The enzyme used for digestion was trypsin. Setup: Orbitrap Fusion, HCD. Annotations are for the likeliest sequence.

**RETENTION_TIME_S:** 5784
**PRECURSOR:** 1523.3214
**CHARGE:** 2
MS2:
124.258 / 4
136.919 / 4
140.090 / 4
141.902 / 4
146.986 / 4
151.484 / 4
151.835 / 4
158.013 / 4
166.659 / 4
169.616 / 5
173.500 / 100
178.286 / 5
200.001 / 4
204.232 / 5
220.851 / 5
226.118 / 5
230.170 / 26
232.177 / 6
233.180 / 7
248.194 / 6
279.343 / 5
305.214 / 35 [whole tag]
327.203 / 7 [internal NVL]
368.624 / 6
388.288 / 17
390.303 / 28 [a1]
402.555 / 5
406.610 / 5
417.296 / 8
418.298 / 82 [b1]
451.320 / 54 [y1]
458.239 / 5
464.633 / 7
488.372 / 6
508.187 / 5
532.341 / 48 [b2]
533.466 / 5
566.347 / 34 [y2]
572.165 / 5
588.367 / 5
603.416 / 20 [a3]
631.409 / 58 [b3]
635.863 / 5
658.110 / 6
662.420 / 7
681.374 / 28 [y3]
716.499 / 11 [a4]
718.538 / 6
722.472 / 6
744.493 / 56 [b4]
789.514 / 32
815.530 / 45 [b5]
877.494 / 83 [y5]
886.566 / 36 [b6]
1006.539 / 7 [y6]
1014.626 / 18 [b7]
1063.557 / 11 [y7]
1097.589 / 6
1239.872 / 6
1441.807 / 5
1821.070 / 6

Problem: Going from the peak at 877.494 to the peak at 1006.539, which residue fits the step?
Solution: Gap: 129.045 | Match: glutamate (E) | Residue mass: 129.043

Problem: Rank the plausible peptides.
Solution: (tmtpro)-INVLAAQYQSLLNSYGEPVDDK(tmtpro)
Confidence: confident
Other possibilities: none

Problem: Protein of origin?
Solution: Dynamin-1-like protein (Dnm1l, O35303), residues 321 to 342.

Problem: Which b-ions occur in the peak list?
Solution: b1, b2, b3, b4, b5, b6 and b7.

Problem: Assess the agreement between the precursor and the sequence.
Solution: The expected m/z is 1523.3231, making the error -1.1 ppm.

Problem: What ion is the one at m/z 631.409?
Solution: The ion b3 gives the peak at m/z 631.409; it corresponds to the first 3 residues (INV), charge 1+.